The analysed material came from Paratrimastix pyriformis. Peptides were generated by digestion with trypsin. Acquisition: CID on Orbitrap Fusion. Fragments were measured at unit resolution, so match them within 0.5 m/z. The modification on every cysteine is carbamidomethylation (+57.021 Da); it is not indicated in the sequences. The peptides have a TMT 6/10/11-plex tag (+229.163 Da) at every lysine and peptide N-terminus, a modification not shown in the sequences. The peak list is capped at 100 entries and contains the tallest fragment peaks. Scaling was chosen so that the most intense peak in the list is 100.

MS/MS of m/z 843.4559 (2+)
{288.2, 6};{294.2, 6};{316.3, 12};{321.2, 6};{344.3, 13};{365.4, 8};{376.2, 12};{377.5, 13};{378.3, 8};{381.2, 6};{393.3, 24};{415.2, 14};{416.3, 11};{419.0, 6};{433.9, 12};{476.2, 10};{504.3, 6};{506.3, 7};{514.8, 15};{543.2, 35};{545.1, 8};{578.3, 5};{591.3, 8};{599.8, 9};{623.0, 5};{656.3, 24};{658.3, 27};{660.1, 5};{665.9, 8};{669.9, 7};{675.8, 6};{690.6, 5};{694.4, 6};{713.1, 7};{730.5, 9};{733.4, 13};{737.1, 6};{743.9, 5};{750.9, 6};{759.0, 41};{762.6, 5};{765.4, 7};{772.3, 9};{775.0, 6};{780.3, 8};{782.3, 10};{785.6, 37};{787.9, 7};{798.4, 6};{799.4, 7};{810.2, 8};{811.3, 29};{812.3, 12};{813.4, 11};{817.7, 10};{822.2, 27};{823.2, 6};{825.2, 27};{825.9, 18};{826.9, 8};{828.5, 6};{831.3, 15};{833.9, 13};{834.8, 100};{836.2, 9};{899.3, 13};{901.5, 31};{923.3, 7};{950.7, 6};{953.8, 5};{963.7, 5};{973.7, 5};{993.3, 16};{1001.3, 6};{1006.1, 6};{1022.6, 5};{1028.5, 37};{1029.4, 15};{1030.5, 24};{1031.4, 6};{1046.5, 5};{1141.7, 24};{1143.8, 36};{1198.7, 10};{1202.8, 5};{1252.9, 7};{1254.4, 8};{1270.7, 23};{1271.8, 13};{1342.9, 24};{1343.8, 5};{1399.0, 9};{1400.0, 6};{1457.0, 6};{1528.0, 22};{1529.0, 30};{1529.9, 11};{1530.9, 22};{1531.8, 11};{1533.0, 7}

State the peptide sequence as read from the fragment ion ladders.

Given a precursor m/z of 843.4559 and a charge of 2+, the neutral mass equals 1684.897 Da.

y ions in order from the C-terminus, measured from water plus a proton (19.018):
y2 288.2: +269.2 = a gap that could be L/I + R
y4 545.1: +256.9 = a gap that could be A + W, or C(+57.02) + P, or E + Q, or R + T
y5 658.3: +113.2 = L/I
y7 901.5: +243.2 = a gap that could be D + Q, or E + N, or G + W, or R + S
y8 1030.5: +129.0 = E
y9 1143.8: +113.3 = L/I
y11 1342.9: +199.1 = a gap that could be A + Q
Subtracting the last y ion from MH+: 343.0 = N with the terminal +229.16

b ions read from the N-terminal end; the starting point is a proton (1.007):
b1 344.3: +343.3 = N with the terminal +229.16
b2 415.2: +70.9 = A
b3 543.2: +128.0 = Q
b4 656.3: +113.1 = L/I
b5 785.6: +129.3 = E
b7 1028.5: +242.9 = a gap that could be D + Q, or E + N, or G + W, or R + S
b8 1141.7: +113.2 = L/I
b9 1270.7: +129.0 = E
Whole peptide (MH+, less water) minus the last b ion: 397.2 = a gap, left open

Given the precursor mass, the b ion at 1270.7 and the y ion at 288.2 break bonds that are 128.0 apart: Q

The steps fix NAQLE(242.9 Da)LEQ(269.2 Da), where a mass stands for residues that they leave open. Leu and Ile weigh the same, so both are written L.

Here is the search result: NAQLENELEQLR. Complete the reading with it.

- NE: calculated 243.086, observed 242.9
- LR: calculated 269.185, observed 269.2
Total: 1684.895 Da calculated, 1684.897 Da from the precursor.

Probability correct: 0.99
Peak labels: 288.2 is y2 +LR | 545.1 is y4 +EQ | 658.3 is y5 +L | 901.5 is y7 +NE | 1030.5 is y8 +E | 1143.8 is y9 +L | 1342.9 is y11 +AQ | 344.3 is b1 +N | 415.2 is b2 +A | 543.2 is b3 +Q | 656.3 is b4 +L | 785.6 is b5 +E | 1028.5 is b7 +NE | 1141.7 is b8 +L | 1270.7 is b9 +E | 316.3 is a1 | 834.8 is p-H2O++ | 1029.4 is b7 13C | 1031.4 is y8 13C | 1343.8 is y11 13C